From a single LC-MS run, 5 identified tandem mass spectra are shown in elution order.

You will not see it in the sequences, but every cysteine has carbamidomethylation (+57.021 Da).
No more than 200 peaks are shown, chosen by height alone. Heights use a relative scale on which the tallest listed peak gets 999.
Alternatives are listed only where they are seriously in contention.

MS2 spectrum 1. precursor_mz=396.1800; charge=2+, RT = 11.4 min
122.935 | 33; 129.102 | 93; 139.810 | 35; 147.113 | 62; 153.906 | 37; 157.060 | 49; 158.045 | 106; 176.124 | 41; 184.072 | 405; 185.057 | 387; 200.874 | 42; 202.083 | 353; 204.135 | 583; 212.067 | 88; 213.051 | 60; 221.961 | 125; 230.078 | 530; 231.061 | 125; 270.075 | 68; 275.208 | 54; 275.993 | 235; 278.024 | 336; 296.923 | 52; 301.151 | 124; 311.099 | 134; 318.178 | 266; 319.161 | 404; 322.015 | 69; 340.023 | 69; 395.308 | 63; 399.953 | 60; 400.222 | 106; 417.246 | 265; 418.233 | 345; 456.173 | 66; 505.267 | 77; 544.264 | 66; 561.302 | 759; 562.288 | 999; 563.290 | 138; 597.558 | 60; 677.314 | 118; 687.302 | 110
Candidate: NDGSVN[Deamidated]GK
Chance of being right: 98%
Monoisotopic mass: 790.3457 Da | Precursor mass error: -0.3 ppm
Peak annotations: [(562.288, "y6"), (204.135, "y2"), (230.078, "b2"), (319.161, "y3"), (202.083, "a2"), (418.233, "y4"), (563.290, "y6+i"), (301.151, "y3-H2O"), (677.314, "y7"), (400.222, "y4-H2O"), (129.102, "y1-H2O"), (212.067, "b2-H2O"), (505.267, "y5"), (270.075, "b3-NH3"), (544.264, "y6-H2O"), (456.173, "b5-NH3"), (147.113, "y1"), (213.051, "b2-NH3")]

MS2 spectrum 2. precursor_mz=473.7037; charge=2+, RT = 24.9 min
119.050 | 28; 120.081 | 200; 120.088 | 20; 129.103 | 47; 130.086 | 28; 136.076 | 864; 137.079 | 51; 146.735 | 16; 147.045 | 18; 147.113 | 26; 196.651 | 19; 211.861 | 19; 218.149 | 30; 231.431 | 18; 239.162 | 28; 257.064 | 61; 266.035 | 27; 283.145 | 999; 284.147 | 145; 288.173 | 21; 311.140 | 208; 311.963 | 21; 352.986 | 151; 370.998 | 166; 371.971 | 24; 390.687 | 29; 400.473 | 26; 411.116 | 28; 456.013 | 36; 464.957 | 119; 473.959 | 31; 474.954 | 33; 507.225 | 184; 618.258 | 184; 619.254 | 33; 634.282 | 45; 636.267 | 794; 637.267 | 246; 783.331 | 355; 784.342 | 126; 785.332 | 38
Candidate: YFECQ[Deamidated]AK
Chance of being right: 99%
Monoisotopic mass: 945.3902 Da | Precursor mass error: +2.8 ppm
Peak annotations: [(283.145, "a2"), (136.076, "immonium Y"), (636.267, "y5"), (783.331, "y6"), (637.267, "y5+i"), (311.140, "b2"), (120.081, "immonium F"), (507.225, "y4"), (618.258, "y5-H2O"), (284.147, "a2+i"), (137.079, "immonium Y+i"), (129.103, "y1-H2O"), (218.149, "y2"), (130.086, "y1-NH3"), (147.113, "y1")]

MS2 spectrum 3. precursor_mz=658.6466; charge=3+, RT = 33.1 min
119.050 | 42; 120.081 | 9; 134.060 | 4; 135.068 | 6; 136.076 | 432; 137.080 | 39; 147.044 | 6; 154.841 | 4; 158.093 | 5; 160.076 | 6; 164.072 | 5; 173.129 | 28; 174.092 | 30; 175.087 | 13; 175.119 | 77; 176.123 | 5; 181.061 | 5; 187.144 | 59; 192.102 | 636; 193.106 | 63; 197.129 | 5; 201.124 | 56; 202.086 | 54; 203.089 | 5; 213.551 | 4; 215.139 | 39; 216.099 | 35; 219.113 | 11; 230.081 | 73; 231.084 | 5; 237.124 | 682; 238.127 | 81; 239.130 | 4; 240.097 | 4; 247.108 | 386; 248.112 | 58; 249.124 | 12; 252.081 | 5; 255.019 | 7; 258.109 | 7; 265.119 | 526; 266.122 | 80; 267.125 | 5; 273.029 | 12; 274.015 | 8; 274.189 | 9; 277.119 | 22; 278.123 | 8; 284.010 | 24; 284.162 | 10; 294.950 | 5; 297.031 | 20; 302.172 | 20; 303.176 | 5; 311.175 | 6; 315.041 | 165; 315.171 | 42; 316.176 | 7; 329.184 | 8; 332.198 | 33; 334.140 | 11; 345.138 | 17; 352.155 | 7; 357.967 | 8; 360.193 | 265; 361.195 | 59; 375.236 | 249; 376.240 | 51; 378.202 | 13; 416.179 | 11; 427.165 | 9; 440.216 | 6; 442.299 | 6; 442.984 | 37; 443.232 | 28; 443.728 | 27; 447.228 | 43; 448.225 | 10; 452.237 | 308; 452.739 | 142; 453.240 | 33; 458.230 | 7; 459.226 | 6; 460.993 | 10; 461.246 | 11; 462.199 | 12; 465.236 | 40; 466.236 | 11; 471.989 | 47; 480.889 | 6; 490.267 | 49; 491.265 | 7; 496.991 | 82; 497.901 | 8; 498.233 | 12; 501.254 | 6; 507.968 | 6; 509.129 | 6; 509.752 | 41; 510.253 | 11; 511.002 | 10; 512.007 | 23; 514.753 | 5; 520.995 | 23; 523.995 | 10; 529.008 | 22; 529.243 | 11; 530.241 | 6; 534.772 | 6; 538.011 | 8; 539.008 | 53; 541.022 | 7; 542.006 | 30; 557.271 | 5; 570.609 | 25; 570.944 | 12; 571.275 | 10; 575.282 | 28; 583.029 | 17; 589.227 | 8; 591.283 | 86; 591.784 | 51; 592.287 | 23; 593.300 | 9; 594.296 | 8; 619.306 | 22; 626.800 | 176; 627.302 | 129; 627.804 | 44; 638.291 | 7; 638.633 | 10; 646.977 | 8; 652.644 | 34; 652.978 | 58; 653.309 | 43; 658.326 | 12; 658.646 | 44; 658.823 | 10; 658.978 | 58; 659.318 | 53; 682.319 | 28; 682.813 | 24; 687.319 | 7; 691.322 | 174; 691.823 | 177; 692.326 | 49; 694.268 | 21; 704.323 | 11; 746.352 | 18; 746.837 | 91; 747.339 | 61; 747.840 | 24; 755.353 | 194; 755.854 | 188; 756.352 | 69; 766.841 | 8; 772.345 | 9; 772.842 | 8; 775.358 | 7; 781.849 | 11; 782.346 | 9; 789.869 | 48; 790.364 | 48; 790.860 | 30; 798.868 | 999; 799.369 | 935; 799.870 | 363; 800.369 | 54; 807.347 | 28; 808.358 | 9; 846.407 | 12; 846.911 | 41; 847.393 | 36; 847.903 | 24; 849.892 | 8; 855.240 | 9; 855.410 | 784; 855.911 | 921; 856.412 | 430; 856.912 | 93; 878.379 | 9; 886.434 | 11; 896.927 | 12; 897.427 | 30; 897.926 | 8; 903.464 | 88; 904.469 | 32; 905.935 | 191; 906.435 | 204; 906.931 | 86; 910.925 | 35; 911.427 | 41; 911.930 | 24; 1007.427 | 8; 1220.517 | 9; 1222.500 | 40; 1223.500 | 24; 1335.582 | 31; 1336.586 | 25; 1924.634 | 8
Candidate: YTISQEAYDQRQ[Deamidated]DTVR
Chance of being right: 95%
Monoisotopic mass: 1972.9126 Da | Precursor mass error: +2.7 ppm
Peak annotations: [(798.868, "y13^2"), (799.369, "y13^2+i"), (855.911, "y14^2+i"), (855.410, "y14^2"), (237.124, "a2"), (265.119, "b2"), (136.076, "immonium Y"), (856.412, "y14^2+2i"), (247.108, "b2-H2O"), (799.870, "y13^2+2i"), (452.237, "y7^2"), (360.193, "b3-H2O"), (375.236, "y3"), (906.435, "y15^2+i"), (755.353, "y12^2"), (905.935, "y15^2"), (755.854, "y12^2+i"), (691.823, "y11^2+i"), (626.800, "y10^2"), (691.322, "y11^2"), (452.739, "y7^2+i"), (627.302, "y10^2+i"), (856.912, "y14^2+3i"), (746.837, "y12-NH3^2"), (903.464, "y7"), (591.283, "y9^2"), (906.931, "y15^2+2i"), (238.127, "a2+i"), (266.122, "b2+i"), (175.119, "y1"), (756.352, "y12^2+2i"), (747.339, "y12-NH3^2+i"), (361.195, "b3-H2O+i"), (187.144, "int(TI-CO)"), (248.112, "b2-H2O+i"), (658.978, "parent^3+i"), (652.978, "parent-H2O^3+i"), (201.124, "int(IS)"), (800.369, "y13^2+3i"), (659.318, "parent^3+2i"), (376.240, "y3+i"), (591.784, "y9^2+i"), (692.326, "y11^2+2i"), (490.267, "y4"), (790.364, "y13-H2O^2+i"), (789.869, "y13-H2O^2"), (627.804, "y10^2+2i"), (658.646, "parent^3"), (653.309, "parent-H2O^3+2i"), (447.228, "b4-H2O"), (509.752, "y8^2"), (465.236, "b4"), (215.139, "int(TI)"), (137.080, "immonium Y+i"), (216.099, "int(SQ)"), (652.644, "parent-H2O^3"), (453.240, "y7^2+2i"), (904.469, "y7+i"), (897.427, "y15-NH3^2"), (790.860, "y13-H2O^2+2i"), (682.319, "y11-H2O^2"), (575.282, "b5-H2O"), (443.232, "y7-H2O^2"), (173.129, "int(IS-CO)"), (443.728, "y7-NH3^2"), (570.609, "y14^3"), (747.840, "y12-NH3^2+2i"), (592.287, "y9^2+2i"), (619.306, "y5"), (302.172, "int(TIS)"), (746.352, "y12-H2O^2"), (378.202, "b3"), (570.944, "y14^3+i"), (846.407, "y14-H2O^2"), (896.927, "y15-H2O^2"), (466.236, "b4+i"), (510.253, "y8^2+i"), (886.434, "y7-NH3"), (704.323, "b6-H2O"), (416.179, "int(SQEA)"), (284.162, "int(TIS-H2O)"), (571.275, "y14^3+2i"), (593.300, "b5"), (274.189, "y2"), (897.926, "y15-NH3^2+i"), (329.184, "int(ISQ)"), (258.109, "int(QE)"), (775.358, "b7-H2O"), (311.175, "int(ISQ-H2O)"), (197.129, "int(TI-H2O)"), (303.176, "int(TIS)+i"), (158.093, "y1-NH3"), (176.123, "y1+i"), (267.125, "b2+2i"), (240.097, "int(QE-H2O)"), (239.130, "a2+2i")]

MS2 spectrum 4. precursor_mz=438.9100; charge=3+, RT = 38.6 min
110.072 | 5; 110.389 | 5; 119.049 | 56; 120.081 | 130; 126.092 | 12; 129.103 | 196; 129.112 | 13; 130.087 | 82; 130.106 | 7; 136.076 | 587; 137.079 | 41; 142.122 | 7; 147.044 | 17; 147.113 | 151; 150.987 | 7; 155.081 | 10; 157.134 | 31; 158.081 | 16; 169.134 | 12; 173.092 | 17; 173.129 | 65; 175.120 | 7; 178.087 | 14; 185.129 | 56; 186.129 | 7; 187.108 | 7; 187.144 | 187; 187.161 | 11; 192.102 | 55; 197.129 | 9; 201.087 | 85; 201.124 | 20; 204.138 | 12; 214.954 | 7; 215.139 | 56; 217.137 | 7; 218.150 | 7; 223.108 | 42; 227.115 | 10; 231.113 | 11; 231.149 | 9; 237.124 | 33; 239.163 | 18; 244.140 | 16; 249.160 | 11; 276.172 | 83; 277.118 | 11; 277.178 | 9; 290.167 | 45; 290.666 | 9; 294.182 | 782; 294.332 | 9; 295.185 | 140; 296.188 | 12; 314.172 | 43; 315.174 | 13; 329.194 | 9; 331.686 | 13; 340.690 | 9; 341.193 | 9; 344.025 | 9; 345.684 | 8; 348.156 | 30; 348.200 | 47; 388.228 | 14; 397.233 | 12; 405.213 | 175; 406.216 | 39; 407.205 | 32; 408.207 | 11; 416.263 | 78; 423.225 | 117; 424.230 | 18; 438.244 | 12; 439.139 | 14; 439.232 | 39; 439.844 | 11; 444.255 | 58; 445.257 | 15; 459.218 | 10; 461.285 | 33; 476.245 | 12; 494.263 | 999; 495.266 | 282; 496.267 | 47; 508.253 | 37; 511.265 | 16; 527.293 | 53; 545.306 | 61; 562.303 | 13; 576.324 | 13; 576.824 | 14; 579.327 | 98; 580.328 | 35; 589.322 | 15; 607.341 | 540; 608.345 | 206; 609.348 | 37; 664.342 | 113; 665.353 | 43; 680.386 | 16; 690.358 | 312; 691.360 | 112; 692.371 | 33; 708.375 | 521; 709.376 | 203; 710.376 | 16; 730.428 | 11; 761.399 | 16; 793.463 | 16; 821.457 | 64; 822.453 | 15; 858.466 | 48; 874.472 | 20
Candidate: YSRSLTIAEFK
Chance of being right: 90%
Monoisotopic mass: 1313.6980 Da | Precursor mass error: +7.8 ppm
Peak annotations: [(494.263, "y4"), (294.182, "y2"), (136.076, "immonium Y"), (607.341, "y5"), (708.375, "b6"), (690.358, "b6-H2O"), (495.266, "y4+i"), (608.345, "y5+i"), (709.376, "b6+i"), (129.103, "y1-H2O"), (187.144, "int(LT-CO)"), (405.213, "y3-H2O"), (147.113, "y1"), (295.185, "y2+i"), (120.081, "immonium F"), (423.225, "y3"), (691.360, "b6-H2O+i"), (201.087, "int(AE)"), (276.172, "y2-H2O"), (130.087, "y1-NH3"), (173.129, "int(SL-CO)"), (821.457, "b7"), (444.255, "int(SRSL)"), (215.139, "int(LT)"), (185.129, "int(IA)"), (496.267, "y4+2i"), (314.172, "int(IAE)"), (223.108, "a2"), (137.079, "immonium Y+i"), (406.216, "y3-H2O+i"), (609.348, "y5+2i"), (407.205, "b3"), (157.134, "int(IA-CO)"), (348.156, "int(AEF)"), (874.472, "b8-H2O"), (201.124, "int(SL)"), (424.230, "y3+i"), (173.092, "int(AE-CO)"), (244.140, "int(SR)"), (511.265, "b9^2"), (793.463, "a7"), (710.376, "b6+2i"), (822.453, "b7+i"), (445.257, "int(SRSL)+i"), (576.824, "y10^2+i"), (576.324, "y10^2"), (315.174, "int(IAE)+i"), (296.188, "y2+2i"), (476.245, "y4-H2O"), (277.118, "int(EF)"), (408.207, "b3+i"), (197.129, "int(LT-H2O)"), (277.178, "y2-H2O+i"), (345.684, "b6-H2O^2"), (130.106, "y1-H2O+i")]

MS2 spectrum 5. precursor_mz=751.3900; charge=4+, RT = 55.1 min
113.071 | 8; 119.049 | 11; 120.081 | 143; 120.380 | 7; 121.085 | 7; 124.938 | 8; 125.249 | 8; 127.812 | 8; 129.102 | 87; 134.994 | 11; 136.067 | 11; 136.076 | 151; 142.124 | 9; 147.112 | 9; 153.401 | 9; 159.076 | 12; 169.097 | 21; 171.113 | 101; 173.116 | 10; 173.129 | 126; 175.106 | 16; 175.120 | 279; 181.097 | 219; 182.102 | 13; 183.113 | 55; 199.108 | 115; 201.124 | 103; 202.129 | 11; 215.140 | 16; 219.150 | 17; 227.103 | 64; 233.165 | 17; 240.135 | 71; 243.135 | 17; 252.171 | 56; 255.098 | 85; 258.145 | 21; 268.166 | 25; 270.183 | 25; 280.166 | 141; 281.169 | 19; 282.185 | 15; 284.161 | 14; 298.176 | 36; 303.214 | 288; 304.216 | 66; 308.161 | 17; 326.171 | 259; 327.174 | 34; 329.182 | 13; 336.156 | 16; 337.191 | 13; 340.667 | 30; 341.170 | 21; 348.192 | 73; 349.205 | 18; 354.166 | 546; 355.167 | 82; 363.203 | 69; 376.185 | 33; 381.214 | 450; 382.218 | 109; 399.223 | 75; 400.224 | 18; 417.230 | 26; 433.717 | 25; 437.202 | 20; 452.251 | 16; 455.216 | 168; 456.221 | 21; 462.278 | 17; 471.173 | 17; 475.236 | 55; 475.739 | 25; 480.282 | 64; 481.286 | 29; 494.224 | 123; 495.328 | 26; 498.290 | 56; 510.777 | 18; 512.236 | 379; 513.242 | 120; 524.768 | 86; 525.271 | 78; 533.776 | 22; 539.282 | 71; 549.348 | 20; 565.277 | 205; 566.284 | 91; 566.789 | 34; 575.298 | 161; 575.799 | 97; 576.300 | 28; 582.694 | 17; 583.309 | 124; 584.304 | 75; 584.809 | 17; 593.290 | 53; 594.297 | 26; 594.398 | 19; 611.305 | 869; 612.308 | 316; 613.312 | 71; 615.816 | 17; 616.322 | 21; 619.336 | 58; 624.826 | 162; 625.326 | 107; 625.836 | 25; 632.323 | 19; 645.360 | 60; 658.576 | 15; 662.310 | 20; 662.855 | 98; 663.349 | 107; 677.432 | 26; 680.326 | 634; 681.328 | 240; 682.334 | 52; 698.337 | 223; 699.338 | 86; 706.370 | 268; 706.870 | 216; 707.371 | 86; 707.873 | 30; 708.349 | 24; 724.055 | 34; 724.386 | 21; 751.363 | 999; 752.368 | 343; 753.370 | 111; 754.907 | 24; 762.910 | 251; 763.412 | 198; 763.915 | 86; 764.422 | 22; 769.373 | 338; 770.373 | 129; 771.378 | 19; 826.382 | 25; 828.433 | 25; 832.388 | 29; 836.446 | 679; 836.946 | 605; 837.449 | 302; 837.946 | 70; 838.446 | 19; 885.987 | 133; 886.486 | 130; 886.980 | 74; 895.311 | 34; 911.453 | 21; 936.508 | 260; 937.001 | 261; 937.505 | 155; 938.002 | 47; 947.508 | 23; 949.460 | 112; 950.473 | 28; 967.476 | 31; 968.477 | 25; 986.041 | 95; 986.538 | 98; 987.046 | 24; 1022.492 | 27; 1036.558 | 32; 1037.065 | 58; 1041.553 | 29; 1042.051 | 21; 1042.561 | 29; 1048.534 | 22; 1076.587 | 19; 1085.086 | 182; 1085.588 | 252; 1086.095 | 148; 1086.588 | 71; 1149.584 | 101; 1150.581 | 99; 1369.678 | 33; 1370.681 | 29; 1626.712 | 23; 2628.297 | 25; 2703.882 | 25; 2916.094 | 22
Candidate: [Carbamyl]-M[Oxidation]EVTGVSAPTVTVFISSSLNTFRSEKR
Chance of being right: 99%
Monoisotopic mass: 3001.5179 Da | Precursor mass error: +4.3 ppm
Peak annotations: [(836.446, "y14^2"), (836.946, "y14^2+i"), (837.449, "y14^2+2i"), (303.214, "y2"), (175.120, "y1"), (706.370, "y12^2"), (936.508, "y16^2"), (1085.588, "y19^2+i"), (762.910, "y13^2"), (706.870, "y12^2+i"), (763.412, "y13^2+i"), (1085.086, "y19^2"), (1086.095, "y19^2+2i"), (120.081, "immonium F"), (280.166, "int(PTV-H2O)"), (885.987, "y15^2"), (886.486, "y15^2+i"), (770.373, "b8-CH4SO"), (986.538, "y17^2+i"), (662.855, "y11^2"), (986.041, "y17^2"), (763.915, "y13^2+2i"), (707.371, "y12^2+2i"), (399.223, "int(PTVT)"), (886.980, "y15^2+2i"), (348.192, "int(TVF)"), (1086.588, "y19^2+3i"), (240.135, "int(VTG-H2O)"), (837.946, "y14^2+3i"), (304.216, "y2+i"), (645.360, "int(PTVTVF)"), (1037.065, "y18^2+i"), (619.336, "y10^2"), (498.290, "int(PTVTV)"), (298.176, "int(PTV)"), (1036.558, "y18^2"), (707.873, "y12^2+3i"), (987.046, "y17^2+2i"), (764.422, "y13^2+3i"), (258.145, "int(VTG)"), (281.169, "int(PTV-H2O)+i"), (771.378, "b8-CH4SO+i"), (1076.587, "y19-NH3^2"), (400.224, "int(PTVT)+i"), (329.182, "int(LNT)"), (121.085, "immonium F+i")]

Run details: Organism of origin: Homo sapiens. Enzyme used for proteolysis: trypsin. For these spectra the fragmentation method was HCD.